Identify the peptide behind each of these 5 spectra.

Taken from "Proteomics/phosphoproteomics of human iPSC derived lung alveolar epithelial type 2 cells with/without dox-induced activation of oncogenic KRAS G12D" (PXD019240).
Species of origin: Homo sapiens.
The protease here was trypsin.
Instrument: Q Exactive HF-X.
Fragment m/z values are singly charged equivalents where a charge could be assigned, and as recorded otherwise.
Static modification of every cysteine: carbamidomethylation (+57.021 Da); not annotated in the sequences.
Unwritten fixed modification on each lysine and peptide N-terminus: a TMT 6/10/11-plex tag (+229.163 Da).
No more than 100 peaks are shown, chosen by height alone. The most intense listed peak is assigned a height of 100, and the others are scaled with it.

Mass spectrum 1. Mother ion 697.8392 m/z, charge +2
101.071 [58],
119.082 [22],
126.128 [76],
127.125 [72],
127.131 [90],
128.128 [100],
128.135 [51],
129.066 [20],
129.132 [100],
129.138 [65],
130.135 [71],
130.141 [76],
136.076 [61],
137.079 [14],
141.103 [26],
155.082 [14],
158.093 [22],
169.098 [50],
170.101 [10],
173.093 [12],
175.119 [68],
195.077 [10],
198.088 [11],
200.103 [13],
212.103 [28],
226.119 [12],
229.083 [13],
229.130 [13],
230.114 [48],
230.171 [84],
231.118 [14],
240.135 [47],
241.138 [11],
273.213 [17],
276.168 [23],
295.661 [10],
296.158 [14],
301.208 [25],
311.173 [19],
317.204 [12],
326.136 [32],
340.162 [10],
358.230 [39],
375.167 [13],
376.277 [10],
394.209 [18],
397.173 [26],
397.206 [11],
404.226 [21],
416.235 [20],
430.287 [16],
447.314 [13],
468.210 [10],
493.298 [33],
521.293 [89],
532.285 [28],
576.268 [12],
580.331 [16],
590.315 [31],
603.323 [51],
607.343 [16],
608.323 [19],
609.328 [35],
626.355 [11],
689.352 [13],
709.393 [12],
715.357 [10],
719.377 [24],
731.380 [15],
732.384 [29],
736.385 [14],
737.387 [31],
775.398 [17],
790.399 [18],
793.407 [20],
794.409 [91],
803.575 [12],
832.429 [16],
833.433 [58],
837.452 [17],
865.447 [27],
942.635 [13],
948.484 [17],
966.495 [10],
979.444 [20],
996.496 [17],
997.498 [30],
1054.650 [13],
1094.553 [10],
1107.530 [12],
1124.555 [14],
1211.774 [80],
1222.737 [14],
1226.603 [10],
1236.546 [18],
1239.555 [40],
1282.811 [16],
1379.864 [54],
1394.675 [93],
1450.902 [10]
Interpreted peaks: 101.071 [Imm-Q]; 126.128 [reporter]; 127.125 [reporter]; 127.131 [reporter]; 128.128 [reporter]; 128.135 [reporter]; 129.132 [reporter]; 129.138 [reporter]; 130.135 [reporter]; 130.141 [reporter]; 158.093 [y1-NH3]; 175.119 [y1]; 229.130 [y2-NH3]; 230.171 [whole tag]; 273.213 [a1]; 301.208 [b1]; 416.235 [b2]; 576.268 [b3]; 689.352 [b4]; 790.399 [b5]; 979.444 [y8]; 1394.675 [precursor]
Candidates:
1) ADCLTQCAAR: 90%
Share of listed intensity explained: 39%; Cleavages seen: 6 of 9; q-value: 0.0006; Taxon: Homo sapiens

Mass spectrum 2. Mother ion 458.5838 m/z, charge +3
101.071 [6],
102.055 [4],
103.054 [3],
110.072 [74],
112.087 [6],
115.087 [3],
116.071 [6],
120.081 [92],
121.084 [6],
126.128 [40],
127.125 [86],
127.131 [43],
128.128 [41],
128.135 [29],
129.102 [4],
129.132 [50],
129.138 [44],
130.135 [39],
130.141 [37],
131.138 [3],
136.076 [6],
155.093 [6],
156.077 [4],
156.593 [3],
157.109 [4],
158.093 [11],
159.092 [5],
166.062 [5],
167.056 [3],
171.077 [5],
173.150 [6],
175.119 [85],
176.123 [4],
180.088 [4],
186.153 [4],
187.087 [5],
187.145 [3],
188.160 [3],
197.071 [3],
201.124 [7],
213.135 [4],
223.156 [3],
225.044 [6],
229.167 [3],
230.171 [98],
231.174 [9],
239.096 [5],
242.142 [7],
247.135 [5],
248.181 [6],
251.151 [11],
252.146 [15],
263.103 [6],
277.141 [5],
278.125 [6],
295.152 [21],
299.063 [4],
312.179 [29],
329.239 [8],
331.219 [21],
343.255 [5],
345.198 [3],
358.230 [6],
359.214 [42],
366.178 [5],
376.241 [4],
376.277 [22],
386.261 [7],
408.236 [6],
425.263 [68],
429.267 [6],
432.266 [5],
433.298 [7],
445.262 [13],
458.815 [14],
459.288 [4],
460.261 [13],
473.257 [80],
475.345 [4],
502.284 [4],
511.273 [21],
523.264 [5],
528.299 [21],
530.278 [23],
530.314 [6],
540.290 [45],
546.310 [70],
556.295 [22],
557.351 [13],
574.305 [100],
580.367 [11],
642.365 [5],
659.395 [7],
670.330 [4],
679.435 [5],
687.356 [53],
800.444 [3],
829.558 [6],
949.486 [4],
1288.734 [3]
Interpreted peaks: 102.055 [Imm-E]; 110.072 [Imm-H]; 112.087 [Imm-R-NH3]; 120.081 [Imm-F]; 121.084 [Imm-F M+1]; 126.128 [reporter]; 127.125 [reporter]; 127.131 [reporter]; 128.128 [reporter]; 128.135 [reporter]; 129.132 [reporter]; 129.138 [reporter]; 130.135 [reporter]; 130.141 [reporter]; 131.138 [reporter]; 156.593 [y2(2+)]; 157.109 [y1-H2O]; 158.093 [y1-NH3]; 175.119 [y1]; 176.123 [y1 M+1]; 213.135 [y3(2+)]; 223.156 [internal IH-CO]; 230.171 [whole tag]; 231.174 [whole tag M+1]; 251.151 [internal IH]; 263.103 [internal FD]; 295.152 [y2-NH3]; 312.179 [y2]; 331.219 [a1]; 359.214 [b1]; 366.178 [internal DIH]; 408.236 [y3-NH3]; 425.263 [y3]; 445.262 [a2]; 473.257 [b2]; 523.264 [y4-NH3]; 540.290 [y4]; 546.310 [a3]; 556.295 [b3-H2O]; 574.305 [b3]; 670.330 [y5-NH3]; 687.356 [y5]; 800.444 [y6]; 949.486 [b6]
Candidates:
1) ENTLFDIHR: 99%
Share of listed intensity explained: 78%; Cleavages seen: 8 of 8; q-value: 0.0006; Taxon: Homo sapiens

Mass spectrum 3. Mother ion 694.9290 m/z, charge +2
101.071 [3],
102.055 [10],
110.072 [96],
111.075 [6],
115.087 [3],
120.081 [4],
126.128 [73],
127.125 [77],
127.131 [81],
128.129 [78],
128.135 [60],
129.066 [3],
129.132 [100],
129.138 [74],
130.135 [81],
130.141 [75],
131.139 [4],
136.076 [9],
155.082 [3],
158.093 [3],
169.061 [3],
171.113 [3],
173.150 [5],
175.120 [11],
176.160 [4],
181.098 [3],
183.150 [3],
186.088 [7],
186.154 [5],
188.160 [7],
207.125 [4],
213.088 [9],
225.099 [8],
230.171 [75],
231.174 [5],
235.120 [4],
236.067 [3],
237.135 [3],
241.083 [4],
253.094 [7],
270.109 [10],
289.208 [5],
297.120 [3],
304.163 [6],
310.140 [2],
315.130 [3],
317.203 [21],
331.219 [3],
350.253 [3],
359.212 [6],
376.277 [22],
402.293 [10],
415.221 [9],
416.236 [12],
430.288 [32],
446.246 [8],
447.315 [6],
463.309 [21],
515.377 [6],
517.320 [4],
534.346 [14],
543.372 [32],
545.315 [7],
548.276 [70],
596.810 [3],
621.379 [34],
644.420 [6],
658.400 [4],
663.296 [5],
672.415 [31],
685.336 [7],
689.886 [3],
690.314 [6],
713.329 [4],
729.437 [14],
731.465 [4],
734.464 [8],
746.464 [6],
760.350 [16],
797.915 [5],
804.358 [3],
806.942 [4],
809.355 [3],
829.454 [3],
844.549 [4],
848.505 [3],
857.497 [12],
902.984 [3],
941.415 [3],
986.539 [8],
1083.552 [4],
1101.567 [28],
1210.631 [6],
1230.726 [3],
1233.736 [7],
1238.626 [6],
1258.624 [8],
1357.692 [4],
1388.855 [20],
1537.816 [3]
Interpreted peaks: 102.055 [Imm-E]; 126.128 [reporter]; 127.125 [reporter]; 127.131 [reporter]; 128.129 [reporter]; 128.135 [reporter]; 129.132 [reporter]; 129.138 [reporter]; 130.135 [reporter]; 130.141 [reporter]; 131.139 [reporter]; 230.171 [whole tag]; 231.174 [whole tag M+1]; 331.219 [a1]; 359.212 [b1]; 376.277 [y1]; 430.288 [y2-NH3]; 446.246 [b2]; 447.315 [y2]; 517.320 [a3]; 543.372 [y3-NH3]; 545.315 [b3]; 658.400 [b4]; 731.465 [y5]; 844.549 [y6]; 1388.855 [precursor]
Candidates:
1) ESVLGNLAK: 90%
Share of listed intensity explained: 58%; Cleavages seen: 6 of 8; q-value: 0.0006; Taxon: Homo sapiens

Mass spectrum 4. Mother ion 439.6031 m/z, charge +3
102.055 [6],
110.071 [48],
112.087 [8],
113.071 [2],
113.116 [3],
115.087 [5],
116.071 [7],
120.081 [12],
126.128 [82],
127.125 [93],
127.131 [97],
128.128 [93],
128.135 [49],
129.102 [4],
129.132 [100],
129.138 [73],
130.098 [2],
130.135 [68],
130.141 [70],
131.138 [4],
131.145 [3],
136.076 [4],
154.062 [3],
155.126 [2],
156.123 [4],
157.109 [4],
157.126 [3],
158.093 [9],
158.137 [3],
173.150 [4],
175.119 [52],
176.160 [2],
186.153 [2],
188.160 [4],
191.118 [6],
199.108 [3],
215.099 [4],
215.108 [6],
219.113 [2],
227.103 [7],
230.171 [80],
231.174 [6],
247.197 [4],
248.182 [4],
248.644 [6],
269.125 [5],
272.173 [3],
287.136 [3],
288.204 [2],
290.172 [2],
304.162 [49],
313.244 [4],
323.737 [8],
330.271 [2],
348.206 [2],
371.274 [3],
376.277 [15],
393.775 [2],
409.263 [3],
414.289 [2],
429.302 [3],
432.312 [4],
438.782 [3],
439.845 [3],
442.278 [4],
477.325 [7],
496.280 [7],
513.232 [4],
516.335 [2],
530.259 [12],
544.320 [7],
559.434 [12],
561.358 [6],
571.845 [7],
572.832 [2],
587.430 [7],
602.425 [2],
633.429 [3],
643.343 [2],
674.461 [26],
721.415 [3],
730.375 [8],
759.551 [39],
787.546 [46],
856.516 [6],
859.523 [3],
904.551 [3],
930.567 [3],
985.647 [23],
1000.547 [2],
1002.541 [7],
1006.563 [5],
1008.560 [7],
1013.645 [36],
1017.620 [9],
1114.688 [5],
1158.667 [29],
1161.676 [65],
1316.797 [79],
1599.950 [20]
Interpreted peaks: 102.055 [Imm-E]; 112.087 [Imm-R-NH3]; 126.128 [reporter]; 127.125 [reporter]; 127.131 [reporter]; 128.128 [reporter]; 128.135 [reporter]; 129.132 [reporter]; 129.138 [reporter]; 130.135 [reporter]; 130.141 [reporter]; 131.138 [reporter]; 131.145 [reporter]; 157.109 [y1-H2O]; 158.093 [y1-NH3]; 175.119 [y1]; 230.171 [whole tag]; 231.174 [whole tag M+1]; 287.136 [y2-NH3]; 304.162 [y2]; 513.232 [y4-NH3]; 530.259 [y4]; 559.434 [a1]; 571.845 [b6(2+)]; 587.430 [b1]; 643.343 [y5]; 674.461 [b2]; 730.375 [y6]; 759.551 [a3]; 787.546 [b3]; 985.647 [a5]; 1013.645 [b5]; 1316.797 [precursor]
Candidates:
1) KSLPEER: 99%
Share of listed intensity explained: 74%; Cleavages seen: 5 of 6; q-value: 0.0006; Taxon: Homo sapiens

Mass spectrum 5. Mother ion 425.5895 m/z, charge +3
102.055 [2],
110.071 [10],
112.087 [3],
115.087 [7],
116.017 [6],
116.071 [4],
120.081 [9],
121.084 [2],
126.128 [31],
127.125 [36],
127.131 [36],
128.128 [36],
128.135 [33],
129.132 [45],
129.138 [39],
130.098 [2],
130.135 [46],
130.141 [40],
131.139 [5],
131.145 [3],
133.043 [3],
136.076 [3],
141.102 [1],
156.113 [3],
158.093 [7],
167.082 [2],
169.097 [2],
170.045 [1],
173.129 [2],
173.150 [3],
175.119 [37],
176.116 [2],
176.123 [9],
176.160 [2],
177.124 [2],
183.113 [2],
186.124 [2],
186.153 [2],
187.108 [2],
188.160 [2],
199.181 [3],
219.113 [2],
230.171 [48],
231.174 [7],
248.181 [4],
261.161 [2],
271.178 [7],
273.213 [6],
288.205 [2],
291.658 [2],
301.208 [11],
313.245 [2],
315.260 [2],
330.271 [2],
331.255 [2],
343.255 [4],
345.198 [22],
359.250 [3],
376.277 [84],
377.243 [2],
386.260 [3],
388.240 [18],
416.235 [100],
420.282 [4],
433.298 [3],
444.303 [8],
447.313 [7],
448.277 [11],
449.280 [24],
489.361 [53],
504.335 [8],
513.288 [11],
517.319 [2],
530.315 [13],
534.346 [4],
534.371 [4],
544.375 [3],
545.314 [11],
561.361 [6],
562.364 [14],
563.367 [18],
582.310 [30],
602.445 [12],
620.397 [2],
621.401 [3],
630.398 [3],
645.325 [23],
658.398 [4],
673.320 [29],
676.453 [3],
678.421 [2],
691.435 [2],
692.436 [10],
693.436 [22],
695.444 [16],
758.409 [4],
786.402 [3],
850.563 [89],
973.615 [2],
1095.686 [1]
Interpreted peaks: 126.128 [reporter]; 127.125 [reporter]; 127.131 [reporter]; 128.128 [reporter]; 128.135 [reporter]; 129.132 [reporter]; 129.138 [reporter]; 130.135 [reporter]; 130.141 [reporter]; 131.139 [reporter]; 131.145 [reporter]; 133.043 [Imm-C(cam)]; 230.171 [whole tag]; 231.174 [whole tag M+1]; 345.198 [b1]; 359.250 [y1-NH3]; 376.277 [y1]; 388.240 [a2]; 416.235 [b2]; 489.361 [y2]; 513.288 [b3]; 602.445 [y3]; 645.325 [a4]; 673.320 [b4]; 758.409 [a5]; 786.402 [b5]
Candidates:
1) DAPCLLK: 98%
Share of listed intensity explained: 60%; Cleavages seen: 6 of 6; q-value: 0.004; Taxon: Homo sapiens